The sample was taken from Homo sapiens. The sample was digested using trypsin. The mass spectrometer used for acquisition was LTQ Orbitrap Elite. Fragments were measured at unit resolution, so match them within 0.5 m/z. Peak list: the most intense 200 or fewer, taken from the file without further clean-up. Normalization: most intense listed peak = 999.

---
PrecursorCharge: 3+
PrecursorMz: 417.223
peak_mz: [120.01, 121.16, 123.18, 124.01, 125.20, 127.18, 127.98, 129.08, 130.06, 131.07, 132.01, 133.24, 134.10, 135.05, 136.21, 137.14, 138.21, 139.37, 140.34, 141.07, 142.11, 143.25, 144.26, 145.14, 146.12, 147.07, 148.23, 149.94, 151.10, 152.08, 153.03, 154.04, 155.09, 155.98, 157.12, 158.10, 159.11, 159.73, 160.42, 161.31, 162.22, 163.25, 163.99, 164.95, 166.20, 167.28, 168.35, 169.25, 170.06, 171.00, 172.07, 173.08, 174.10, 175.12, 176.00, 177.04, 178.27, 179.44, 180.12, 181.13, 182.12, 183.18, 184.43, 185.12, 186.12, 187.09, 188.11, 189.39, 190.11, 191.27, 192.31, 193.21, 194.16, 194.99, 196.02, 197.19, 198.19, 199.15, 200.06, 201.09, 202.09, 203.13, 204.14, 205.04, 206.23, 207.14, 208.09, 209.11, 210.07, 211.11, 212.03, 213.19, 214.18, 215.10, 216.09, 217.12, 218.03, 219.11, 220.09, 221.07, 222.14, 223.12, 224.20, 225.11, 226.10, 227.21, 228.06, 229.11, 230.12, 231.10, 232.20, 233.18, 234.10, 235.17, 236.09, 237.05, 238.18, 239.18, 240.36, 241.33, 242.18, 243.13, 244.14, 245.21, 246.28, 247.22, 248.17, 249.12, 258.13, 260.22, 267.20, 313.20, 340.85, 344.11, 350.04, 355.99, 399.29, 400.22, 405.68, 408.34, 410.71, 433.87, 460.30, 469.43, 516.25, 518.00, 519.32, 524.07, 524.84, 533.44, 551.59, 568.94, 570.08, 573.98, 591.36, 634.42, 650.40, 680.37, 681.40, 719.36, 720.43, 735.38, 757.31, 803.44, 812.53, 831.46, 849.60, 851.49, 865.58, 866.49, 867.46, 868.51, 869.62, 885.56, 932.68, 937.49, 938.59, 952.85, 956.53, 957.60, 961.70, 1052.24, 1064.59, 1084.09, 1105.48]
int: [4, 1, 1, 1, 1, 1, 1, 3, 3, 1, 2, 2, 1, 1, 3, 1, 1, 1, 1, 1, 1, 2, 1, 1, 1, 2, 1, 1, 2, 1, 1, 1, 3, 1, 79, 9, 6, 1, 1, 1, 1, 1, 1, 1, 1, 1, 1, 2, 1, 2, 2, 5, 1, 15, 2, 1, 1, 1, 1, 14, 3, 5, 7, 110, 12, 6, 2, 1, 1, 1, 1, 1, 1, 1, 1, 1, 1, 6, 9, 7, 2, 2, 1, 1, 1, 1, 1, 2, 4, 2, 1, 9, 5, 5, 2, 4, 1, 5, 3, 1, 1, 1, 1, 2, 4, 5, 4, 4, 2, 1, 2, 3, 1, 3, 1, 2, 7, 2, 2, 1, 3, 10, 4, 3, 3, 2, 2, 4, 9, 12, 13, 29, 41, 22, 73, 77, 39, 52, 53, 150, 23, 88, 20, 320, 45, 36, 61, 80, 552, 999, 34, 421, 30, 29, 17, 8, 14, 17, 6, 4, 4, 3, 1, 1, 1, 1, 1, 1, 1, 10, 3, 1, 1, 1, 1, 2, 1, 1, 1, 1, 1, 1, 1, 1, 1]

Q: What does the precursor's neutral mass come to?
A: Using (m/z − 1.00728) × 3, the mass is 1248.647 Da.

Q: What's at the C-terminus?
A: Arginine [R].

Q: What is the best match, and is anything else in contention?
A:
1) LAQAWFNTHR[Label:13C(6)]: 0.99

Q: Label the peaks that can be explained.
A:
- b2, 185.12
- b3, 313.20
- y5++, 340.85
- y8+++, 355.99
- y6++, 433.87
- y7++, 469.43
- y4-NH3, 516.25
- y8++ or y4, 533.44
- y9++, 568.94

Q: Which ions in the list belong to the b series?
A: b2 and b3.